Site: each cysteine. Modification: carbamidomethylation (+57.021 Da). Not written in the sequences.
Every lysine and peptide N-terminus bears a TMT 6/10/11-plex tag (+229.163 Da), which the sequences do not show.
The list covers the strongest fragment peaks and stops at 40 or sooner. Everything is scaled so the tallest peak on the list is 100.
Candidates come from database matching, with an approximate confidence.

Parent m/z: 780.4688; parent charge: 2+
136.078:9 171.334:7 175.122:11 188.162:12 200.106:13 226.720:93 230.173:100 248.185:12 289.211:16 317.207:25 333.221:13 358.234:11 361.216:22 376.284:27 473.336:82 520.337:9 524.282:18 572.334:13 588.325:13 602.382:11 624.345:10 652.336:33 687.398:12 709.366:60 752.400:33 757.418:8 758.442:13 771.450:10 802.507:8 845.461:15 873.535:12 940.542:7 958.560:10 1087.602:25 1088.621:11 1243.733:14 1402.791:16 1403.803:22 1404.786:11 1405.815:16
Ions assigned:
- 230.173: whole tag
- 473.336: y2
- 376.284: y1
- 317.207: b1
- 1087.602: b9
- 289.211: a1
- 845.461: b7
- 1243.733: y10
- 588.325: b4
- 758.442: b6
- 687.398: b5
- 873.535: y6
- 1088.621: b9 isotope
- 602.382: y3
- 958.560: b8
- 802.507: y5
- 940.542: b8-18
Match: SPSSVASLEPK
Estimated confidence: secure, 99%
Elemental formula: C63[13C]8H120N14[15N]2O22; Precursor mass error: +16.5 ppm; Share of listed intensity explained: 46%; Cleavages seen: 8 of 10; Measured neutral mass: 1558.923 Da; Residues the ladder does not order: P2-S4

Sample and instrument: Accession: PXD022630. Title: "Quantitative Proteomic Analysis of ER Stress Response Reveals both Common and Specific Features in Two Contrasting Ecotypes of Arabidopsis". This sample is of Arabidopsis thaliana origin. The sample: material: whole seedlings. Protease: trypsin. Acquired on Q Exactive with HCD.